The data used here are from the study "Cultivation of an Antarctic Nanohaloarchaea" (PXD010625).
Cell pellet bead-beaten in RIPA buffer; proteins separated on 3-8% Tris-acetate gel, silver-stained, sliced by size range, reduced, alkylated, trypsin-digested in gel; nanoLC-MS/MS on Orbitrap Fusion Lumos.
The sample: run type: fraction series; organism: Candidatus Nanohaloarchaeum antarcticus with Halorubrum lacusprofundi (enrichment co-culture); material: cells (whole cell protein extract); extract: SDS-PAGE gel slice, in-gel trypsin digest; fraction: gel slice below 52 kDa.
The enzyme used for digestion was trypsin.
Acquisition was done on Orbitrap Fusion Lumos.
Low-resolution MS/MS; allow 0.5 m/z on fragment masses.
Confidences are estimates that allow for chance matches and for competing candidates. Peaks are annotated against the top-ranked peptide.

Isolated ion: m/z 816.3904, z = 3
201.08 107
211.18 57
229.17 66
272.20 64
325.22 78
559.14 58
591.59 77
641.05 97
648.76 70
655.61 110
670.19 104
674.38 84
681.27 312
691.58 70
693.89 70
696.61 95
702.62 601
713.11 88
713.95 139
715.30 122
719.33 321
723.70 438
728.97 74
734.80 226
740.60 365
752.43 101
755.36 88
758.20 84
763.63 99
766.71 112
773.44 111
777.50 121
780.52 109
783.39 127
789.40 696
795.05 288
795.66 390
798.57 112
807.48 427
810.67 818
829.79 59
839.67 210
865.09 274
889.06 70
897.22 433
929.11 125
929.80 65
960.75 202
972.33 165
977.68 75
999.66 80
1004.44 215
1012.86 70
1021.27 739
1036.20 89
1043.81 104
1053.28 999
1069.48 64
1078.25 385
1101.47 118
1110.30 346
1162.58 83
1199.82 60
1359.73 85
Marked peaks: 1053.28 [y18^2] | 810.67 [prec-H2O^3] | 702.62 [y18^3] | 897.22 [y15^2] | 740.60 [y19^3] | 1110.30 [y19^2] | 719.33 [y6] | 865.09 [b15^2] | 1004.44 [y17^2] | 839.67 [y14^2] | 773.44 [y20^3] | 201.08 [a2] | 670.19 [y17^3] | 752.43 [b7-H2O] | 641.05 [y16^3] | 325.22 [b3-H2O] | 229.17 [b2] | 211.18 [b2-H2O]
Likeliest peptide: EVNPSKDVQQAM[Oxidation]EQQTSAERR
Reliability: highly likely
PTMs: oxidation on M12 | Calculated mass: 2446.1507 Da | Precursor mass error: -0.5 ppm | Bond coverage: 8 of 20 | Residues the ladder does not order: V8-Q15, T16-R21